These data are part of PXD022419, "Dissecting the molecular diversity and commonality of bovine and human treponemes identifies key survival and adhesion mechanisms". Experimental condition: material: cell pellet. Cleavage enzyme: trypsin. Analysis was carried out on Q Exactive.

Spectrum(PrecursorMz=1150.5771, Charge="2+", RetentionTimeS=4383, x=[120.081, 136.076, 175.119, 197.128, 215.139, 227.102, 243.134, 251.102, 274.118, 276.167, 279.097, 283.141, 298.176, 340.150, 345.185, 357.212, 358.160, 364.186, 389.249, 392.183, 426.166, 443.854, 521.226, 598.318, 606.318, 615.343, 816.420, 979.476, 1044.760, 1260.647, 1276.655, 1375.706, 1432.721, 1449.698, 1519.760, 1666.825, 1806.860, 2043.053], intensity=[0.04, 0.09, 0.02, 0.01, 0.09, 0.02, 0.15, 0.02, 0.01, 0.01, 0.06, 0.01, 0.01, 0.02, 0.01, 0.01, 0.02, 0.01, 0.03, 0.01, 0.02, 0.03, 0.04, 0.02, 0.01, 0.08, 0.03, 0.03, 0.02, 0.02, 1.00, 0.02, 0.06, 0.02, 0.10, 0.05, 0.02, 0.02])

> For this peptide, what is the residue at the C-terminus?
Arginine, written R.

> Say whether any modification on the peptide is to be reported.
No modifications to list.

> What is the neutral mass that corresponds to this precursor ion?
Evaluating 2 × (m/z − 1.00728) gives 2299.140 Da.

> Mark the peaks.
175.119 (y1 +R), 276.167 (y2 +T), 389.249 (y3 +L), 615.343 (y5 +PE), 816.420 (y7 +SN), 979.476 (y8 +Y), 1276.655 (y11 +PSL), 1375.706 (y12 +V), 1432.721 (y13 +G), 1519.760 (y14 +S), 1666.825 (y15 +F), 243.134 (b2 +IE), 598.318 (y5-NH3), 215.139 (a2), 197.128 (int(VP)), 227.102 (int(PE)), 251.102 (int(YS)), 279.097 (int(DY)), 298.176 (int(PSL)), 340.150 (int(EID-H2O)), 358.160 (int(EID)), 364.186 (int(SLY)), 392.183 (int(IDY)), 426.166 (int(DYF)), 521.226 (int(EIDY)), 120.081 (immonium F), 136.076 (immonium Y)

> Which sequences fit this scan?
IEIDYFSGVPSLYSNPELTR
Reliability: 95%
Lower-ranked matches: none in contention

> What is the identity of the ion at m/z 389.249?
At m/z 389.249: y3, corresponding to the last 3 residues (LTR), charge 1+.